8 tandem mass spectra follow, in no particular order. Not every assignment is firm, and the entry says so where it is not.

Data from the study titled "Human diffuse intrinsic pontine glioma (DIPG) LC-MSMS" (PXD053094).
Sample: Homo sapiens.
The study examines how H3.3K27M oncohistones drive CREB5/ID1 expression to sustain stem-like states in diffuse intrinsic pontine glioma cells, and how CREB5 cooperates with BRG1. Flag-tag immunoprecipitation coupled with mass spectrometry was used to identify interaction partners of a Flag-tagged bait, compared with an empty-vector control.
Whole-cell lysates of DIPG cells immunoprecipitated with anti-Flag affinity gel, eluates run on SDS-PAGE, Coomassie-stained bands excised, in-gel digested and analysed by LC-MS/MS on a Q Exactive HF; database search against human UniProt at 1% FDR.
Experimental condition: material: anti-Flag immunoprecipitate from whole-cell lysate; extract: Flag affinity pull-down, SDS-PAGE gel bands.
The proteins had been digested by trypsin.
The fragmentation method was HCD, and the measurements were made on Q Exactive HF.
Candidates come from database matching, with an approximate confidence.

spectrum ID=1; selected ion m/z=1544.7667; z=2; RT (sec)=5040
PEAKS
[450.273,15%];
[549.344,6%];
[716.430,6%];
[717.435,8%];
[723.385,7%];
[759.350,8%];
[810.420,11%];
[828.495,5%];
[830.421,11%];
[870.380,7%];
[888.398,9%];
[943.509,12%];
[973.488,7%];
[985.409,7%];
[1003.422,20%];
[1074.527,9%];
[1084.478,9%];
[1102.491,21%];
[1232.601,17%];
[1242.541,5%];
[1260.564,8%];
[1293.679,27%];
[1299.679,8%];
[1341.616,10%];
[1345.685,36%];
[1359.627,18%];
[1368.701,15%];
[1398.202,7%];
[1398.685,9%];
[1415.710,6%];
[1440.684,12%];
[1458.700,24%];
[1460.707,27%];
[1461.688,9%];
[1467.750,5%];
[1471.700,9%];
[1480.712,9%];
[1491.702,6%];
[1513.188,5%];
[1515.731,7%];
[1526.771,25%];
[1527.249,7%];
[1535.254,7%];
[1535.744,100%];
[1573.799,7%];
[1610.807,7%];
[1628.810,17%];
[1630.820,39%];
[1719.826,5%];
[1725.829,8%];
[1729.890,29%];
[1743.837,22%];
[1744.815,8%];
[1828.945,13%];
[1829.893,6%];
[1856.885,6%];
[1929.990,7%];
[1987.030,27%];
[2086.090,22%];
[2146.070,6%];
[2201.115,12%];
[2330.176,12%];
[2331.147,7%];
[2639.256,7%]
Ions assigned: y7 at 830.421, y8 at 943.509, y12 at 1368.701, y13 at 1467.750, y15 at 1729.890, b17 at 1719.826, b14-NH3 at 1341.616, precursor-H2O²⁺ at 1535.254, precursor-NH3²⁺ at 1535.744
Putative peptide: AEFAAPSTDAPDKGYVVPNVDLPPLC[+71.0371]SSR at M+1 0.60

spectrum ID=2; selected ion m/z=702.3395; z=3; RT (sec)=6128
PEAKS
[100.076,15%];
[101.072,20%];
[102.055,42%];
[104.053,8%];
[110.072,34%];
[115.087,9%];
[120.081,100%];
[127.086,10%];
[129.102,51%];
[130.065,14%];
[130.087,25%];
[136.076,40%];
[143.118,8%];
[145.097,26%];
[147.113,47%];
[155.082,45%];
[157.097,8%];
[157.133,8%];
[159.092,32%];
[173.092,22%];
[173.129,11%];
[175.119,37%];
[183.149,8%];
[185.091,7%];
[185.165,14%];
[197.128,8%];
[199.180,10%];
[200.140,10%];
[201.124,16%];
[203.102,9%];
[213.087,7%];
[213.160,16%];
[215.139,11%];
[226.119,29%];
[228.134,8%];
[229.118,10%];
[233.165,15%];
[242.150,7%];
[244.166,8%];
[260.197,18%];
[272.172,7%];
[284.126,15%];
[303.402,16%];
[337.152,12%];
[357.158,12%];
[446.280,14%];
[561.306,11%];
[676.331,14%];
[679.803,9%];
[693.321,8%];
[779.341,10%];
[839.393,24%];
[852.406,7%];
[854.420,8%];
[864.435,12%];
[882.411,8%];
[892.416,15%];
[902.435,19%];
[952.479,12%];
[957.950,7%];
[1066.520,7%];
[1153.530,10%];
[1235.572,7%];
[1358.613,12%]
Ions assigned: none made
Putative peptide: no peptide assigned

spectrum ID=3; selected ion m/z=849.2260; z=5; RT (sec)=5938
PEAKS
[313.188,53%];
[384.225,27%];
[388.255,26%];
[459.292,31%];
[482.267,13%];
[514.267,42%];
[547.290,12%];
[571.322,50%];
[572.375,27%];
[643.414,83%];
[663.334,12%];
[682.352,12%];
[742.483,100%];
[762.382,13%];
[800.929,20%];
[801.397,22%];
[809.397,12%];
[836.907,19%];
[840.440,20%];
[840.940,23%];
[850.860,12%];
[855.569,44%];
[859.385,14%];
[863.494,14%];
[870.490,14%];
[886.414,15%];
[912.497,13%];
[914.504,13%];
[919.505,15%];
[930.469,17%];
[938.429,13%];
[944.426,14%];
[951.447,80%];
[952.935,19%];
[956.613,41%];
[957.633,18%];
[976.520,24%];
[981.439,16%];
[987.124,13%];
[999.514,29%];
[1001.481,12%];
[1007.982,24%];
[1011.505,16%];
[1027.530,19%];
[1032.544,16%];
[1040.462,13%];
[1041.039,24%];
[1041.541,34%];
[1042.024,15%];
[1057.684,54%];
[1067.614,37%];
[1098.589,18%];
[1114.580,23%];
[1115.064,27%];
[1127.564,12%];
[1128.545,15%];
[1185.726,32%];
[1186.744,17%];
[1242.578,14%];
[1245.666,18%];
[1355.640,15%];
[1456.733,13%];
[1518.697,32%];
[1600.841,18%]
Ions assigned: none made
Putative peptide: no reliable match

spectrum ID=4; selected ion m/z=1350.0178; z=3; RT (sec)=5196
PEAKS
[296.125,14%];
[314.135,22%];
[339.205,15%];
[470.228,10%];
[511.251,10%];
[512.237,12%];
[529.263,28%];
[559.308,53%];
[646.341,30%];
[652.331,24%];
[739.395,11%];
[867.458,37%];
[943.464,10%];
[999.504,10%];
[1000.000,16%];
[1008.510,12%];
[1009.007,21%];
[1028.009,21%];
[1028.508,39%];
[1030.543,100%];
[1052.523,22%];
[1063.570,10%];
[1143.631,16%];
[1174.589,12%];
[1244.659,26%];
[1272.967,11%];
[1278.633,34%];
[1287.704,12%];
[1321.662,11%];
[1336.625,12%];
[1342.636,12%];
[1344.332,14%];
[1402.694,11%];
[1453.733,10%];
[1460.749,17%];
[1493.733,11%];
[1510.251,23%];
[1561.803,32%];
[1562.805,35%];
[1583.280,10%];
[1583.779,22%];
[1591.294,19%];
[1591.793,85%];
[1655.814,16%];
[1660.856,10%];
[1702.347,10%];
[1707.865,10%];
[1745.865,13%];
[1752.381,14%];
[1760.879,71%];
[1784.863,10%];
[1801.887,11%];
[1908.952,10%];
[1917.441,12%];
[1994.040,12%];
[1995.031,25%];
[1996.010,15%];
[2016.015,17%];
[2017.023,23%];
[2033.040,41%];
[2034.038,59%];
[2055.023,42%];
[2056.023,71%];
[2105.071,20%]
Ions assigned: none made
Putative peptide: no peptide assigned

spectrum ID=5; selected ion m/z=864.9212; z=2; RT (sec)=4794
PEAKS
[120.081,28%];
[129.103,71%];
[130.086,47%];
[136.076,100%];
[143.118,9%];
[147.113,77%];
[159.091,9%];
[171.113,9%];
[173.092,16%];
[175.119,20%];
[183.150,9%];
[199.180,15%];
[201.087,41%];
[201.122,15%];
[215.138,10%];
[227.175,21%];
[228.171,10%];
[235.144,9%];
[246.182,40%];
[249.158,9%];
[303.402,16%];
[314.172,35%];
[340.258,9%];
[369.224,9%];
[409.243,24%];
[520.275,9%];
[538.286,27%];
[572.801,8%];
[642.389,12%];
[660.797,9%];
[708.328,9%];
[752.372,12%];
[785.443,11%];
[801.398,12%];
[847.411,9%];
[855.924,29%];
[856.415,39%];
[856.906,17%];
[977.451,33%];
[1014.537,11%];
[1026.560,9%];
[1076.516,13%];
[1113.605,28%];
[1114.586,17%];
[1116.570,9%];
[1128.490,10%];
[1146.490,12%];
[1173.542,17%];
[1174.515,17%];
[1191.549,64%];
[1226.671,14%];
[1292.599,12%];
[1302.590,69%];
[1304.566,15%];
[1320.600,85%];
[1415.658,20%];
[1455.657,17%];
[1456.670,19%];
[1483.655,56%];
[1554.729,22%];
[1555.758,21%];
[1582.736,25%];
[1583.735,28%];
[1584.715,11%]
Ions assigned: y1 at 147.113, y2 at 246.182, y3 at 409.243, y4 at 538.286, y6 at 752.372, y9 at 1146.490, y11 at 1302.590, y12 at 1415.658, y12²⁺ at 708.328, b2 at 201.087, b3 at 314.172, b9 at 977.451, b10 at 1076.516, b11 at 1191.549, b12 at 1320.600, b13 at 1483.655, b14 at 1582.736, y1-H2O at 129.103, y1-NH3 at 130.086, y2-H2O at 228.171, y4-H2O at 520.275, y9-H2O at 1128.490, b11-H2O at 1173.542, b11-NH3 at 1174.515, a2 at 173.092, a12 at 1292.599, a13 at 1455.657, a14 at 1554.729, precursor-H2O²⁺ at 855.924, precursor-NH3²⁺ at 856.415, LG-CO internal at 143.118, LG internal at 171.113, LL-CO internal at 199.180, LL internal at 227.175, immonium Y at 136.076, a13+i at 1456.670, b14+i at 1583.735
Putative peptide: EALLGVQEDVDEYVK with a sodium ion in place of a proton (+21.982 Da) (unlocalised) 0.90
Species: Homo sapiens

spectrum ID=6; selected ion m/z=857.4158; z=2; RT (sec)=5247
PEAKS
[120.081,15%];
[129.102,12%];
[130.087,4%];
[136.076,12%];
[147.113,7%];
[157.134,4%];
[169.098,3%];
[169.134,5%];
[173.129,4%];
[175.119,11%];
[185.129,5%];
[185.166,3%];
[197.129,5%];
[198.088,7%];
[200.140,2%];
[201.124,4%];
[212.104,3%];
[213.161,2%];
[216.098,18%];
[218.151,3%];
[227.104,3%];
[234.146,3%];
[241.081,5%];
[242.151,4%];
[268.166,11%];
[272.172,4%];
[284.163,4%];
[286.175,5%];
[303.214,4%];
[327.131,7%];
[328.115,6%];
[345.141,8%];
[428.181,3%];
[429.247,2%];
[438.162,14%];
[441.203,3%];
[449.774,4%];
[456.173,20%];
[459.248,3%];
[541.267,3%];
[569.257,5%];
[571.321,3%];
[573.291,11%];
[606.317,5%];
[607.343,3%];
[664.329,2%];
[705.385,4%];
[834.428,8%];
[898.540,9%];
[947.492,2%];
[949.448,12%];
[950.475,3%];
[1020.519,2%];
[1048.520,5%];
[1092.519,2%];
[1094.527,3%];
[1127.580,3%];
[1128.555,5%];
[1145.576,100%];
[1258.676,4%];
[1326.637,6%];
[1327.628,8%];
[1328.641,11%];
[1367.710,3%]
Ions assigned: y1 at 175.119, y3 at 459.248, y4 at 606.317, y5 at 705.385, y6 at 834.428, y7 at 949.448, y8 at 1048.520, y9 at 1145.576, y9²⁺ at 573.291, b2 at 241.081, b3 at 328.115, b4 at 456.173, b5 at 569.257, y9-NH3 at 1128.555, b4-H2O at 438.162, a4 at 428.181, PV-CO internal at 169.134, PV internal at 197.129, SQ-H2O internal at 198.088, SQ internal at 216.098, QI internal at 242.151, ESQ-H2O internal at 327.131, ESQ internal at 345.141, immonium F at 120.081
Putative peptide: [-18.0106]-EESQIPVDEVFFHR 0.75

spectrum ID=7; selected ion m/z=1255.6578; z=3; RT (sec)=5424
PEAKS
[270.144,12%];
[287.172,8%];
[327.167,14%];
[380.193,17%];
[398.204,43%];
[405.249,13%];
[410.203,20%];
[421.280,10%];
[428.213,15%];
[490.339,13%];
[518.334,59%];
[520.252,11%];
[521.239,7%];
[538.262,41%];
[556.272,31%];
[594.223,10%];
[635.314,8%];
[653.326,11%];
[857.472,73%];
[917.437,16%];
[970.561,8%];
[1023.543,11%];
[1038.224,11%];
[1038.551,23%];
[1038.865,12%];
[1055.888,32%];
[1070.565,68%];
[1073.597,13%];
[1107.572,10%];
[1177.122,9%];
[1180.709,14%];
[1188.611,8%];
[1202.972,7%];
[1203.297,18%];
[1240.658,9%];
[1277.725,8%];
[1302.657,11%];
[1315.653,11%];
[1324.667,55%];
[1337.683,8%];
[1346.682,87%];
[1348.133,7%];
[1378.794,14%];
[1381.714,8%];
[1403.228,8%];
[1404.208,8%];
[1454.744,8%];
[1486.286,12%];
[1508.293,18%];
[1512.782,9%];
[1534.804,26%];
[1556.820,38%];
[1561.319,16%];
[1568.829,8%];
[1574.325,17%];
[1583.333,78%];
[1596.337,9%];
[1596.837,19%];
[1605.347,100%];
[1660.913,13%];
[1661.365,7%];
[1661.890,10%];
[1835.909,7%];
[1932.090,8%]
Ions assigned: y9 at 857.472, y10 at 970.561, y14 at 1378.794, y18 at 1660.913, y21 at 1932.090, y29²⁺ at 1346.682, y30²⁺ at 1403.228, y32²⁺ at 1508.293, y33²⁺ at 1556.820, y34²⁺ at 1605.347, y38³⁺ at 1202.972, b4 at 327.167, b5 at 428.213, b6 at 556.272, b7 at 653.326, b11 at 1073.597, y29-H2O²⁺ at 1337.683, y34-H2O²⁺ at 1596.337, y34-NH3²⁺ at 1596.837, b5-H2O at 410.203, b6-H2O at 538.262, b7-H2O at 635.314, PAT internal at 270.144, PATQ internal at 398.204, PPPL internal at 405.249, PPLL internal at 421.280, PPPLL internal at 518.334, y38³⁺+i at 1203.297
Putative peptide: ASPATQPPPLLPPSATGPDATVGGPAPTPLLPPSATASVK with a potassium ion in place of a proton (+37.956 Da); the site is not settled 0.40

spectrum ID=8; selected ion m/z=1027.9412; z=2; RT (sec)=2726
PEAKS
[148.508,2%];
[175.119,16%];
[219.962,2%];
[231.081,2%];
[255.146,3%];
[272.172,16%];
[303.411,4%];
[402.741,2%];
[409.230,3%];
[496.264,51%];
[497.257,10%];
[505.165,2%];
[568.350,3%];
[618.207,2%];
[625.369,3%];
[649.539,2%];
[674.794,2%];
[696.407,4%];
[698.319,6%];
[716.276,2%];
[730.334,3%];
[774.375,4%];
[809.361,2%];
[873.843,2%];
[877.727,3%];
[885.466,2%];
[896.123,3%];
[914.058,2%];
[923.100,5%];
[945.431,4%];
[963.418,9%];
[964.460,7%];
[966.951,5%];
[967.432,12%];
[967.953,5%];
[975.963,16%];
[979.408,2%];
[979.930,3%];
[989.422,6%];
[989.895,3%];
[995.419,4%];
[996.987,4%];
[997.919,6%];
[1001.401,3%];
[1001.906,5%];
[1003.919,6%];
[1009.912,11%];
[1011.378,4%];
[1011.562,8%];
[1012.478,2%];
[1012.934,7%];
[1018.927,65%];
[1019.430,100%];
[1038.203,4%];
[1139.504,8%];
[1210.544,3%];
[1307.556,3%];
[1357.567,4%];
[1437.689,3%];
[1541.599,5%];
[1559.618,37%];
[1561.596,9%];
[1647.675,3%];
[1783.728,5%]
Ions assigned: y1 at 175.119, y2 at 272.172, y3 at 409.230, y4 at 496.264, y6 at 698.319, y10 at 1139.504, y11 at 1210.544, y13 at 1437.689, b5 at 618.207, b12 at 1357.567, b14 at 1559.618, b16 at 1783.728, y2-NH3 at 255.146, y7-H2O at 809.361, y12-NH3 at 1307.556, b9-H2O at 995.419, b14-H2O at 1541.599, precursor-H2O²⁺ at 1018.927, precursor-NH3²⁺ at 1019.430
Putative peptide: EYSSELNAPSQESDSHPR with a sodium ion in place of a proton (+21.982 Da); the site is not settled 0.40